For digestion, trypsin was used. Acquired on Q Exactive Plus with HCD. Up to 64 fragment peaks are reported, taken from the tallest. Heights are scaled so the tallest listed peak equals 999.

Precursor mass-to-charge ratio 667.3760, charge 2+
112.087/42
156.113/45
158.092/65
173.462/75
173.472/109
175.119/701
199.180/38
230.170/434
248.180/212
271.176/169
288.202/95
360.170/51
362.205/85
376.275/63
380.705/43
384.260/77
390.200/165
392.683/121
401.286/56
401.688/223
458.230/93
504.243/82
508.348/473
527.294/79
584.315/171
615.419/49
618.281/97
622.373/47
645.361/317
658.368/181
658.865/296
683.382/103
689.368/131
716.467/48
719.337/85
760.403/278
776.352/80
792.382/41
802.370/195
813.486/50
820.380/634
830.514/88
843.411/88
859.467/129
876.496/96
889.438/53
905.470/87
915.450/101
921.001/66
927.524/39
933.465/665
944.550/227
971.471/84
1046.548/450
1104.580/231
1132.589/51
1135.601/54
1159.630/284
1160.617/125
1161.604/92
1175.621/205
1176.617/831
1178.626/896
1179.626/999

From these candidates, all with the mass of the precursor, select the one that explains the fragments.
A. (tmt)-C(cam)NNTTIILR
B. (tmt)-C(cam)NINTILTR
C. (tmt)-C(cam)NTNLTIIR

Candidate A. Matches (b and y ions) = 15 for A, 6 for B and 12 for C.

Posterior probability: 99%
Annotated peaks:
112.087,immonium R-NH3
158.092,y1-NH3
175.119,y1
230.170,intact tag
271.176,y2-NH3
288.202,y2
362.205,a1
384.260,y3-NH3
390.200,b1
401.286,y3
504.243,b2
615.419,y5
618.281,b3
658.368,precursor-H2O++
658.865,precursor-NH3++
716.467,y6
719.337,b4
792.382,a5
802.370,b5-H2O
813.486,y7-NH3
820.380,b5
830.514,y7
905.470,a6
915.450,b6-H2O
927.524,y8-NH3
933.465,b6
944.550,y8
1046.548,b7
1159.630,b8